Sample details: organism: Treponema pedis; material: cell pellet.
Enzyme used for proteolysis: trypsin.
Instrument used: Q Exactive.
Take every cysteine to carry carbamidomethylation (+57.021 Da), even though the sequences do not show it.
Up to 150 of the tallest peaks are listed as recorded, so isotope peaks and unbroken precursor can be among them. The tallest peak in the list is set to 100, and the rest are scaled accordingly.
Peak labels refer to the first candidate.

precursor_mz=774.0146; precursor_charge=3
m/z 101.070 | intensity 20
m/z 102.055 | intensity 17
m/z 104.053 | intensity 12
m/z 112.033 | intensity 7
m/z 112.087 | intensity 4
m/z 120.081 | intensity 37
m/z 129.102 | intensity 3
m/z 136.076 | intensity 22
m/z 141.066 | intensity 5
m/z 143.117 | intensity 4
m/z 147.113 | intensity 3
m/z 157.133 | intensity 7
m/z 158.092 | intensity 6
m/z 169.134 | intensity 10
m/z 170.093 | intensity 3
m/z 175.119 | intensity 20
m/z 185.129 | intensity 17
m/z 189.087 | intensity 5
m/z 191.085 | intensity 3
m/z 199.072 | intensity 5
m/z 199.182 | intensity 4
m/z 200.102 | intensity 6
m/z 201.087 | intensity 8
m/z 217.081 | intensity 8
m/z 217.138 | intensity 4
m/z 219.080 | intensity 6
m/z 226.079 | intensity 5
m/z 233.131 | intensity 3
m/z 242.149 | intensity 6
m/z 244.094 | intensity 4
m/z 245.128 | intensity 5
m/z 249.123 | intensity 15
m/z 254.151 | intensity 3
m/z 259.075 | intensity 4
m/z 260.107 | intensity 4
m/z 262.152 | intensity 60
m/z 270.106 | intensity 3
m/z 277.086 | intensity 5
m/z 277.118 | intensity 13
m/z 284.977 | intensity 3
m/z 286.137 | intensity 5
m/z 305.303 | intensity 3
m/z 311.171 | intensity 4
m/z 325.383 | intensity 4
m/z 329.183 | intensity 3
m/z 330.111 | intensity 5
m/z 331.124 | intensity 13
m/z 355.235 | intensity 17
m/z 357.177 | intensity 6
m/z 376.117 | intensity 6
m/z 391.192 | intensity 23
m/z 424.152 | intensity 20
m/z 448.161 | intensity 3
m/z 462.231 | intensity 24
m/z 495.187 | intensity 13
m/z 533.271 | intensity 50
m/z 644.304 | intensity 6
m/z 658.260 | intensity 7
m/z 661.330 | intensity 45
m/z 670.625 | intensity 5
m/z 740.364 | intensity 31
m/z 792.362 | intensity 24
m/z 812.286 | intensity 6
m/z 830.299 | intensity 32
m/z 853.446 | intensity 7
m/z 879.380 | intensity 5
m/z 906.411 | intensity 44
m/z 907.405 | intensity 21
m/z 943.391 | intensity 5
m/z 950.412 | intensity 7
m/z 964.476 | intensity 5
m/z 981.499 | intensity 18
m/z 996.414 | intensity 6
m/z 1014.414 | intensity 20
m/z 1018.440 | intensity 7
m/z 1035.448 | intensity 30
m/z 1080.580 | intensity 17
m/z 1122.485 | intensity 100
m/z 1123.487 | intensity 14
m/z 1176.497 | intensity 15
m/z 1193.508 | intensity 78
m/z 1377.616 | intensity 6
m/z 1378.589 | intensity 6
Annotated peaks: 175.119 = y1 +R, 262.152 = y2 +S, 391.192 = y3 +E, 462.231 = y4 +A, 533.271 = y5 +A, 661.330 = y6 +Q, 792.362 = y7 +M, 906.411 = y8 +N, 1035.448 = y9 +E, 1122.485 = y10 +S, 1193.508 = y11 +A, 1377.616 = y13 +AI, 277.118 = b2 +FE, 424.152 = b3 +M[Oxidation], 495.187 = b4 +A, 658.260 = b5 +Y, 830.299 = b7 +N[Deamidated]G, 943.391 = b8 +I, 1014.414 = b9 +A, 158.092 = y1-17, 245.128 = y2-17, 644.304 = y6-17, 1018.440 = y9-17, 1176.497 = y11-17, 812.286 = b7-18, 879.380 = b8-64, 996.414 = b9-18, 249.123 = a2, 157.133 = int(IA-28), 185.129 = int(IA), 189.087 = int(SE-28), 191.085 = int(M[Oxidation]A-28), 199.072 = int(SE-18), 200.102 = int(QA), 201.087 = int(AE), 217.081 = int(SE), 219.080 = int(M[Oxidation]A), 242.149 = int(GIA), 244.094 = int(EN), 259.075 = int(EM[Oxidation]-18), 260.107 = int(MQ), 277.086 = int(EM[Oxidation]), 286.137 = int(N[Deamidated]GI), 331.124 = int(SEN), 355.235 = int(GIAI), 357.177 = int(N[Deamidated]GIA), 101.070 = immonium Q, 102.055 = immonium E, 104.053 = immonium M, 112.087 = immonium R-17, 120.081 = immonium F, 136.076 = immonium Y, 1123.487 = y10 iso1
Best match: FEM[Oxidation]AYN[Deamidated]GIAIASENMQAAESR (fairly high, 95%)
Elemental formula: C97H150N26O36S2; Theoretical neutral mass: 2319.0147 Da; Error: +3.1 ppm; Bonds covered: 18 of 20; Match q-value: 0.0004; Order taken from the database: F1-E2, N6-G7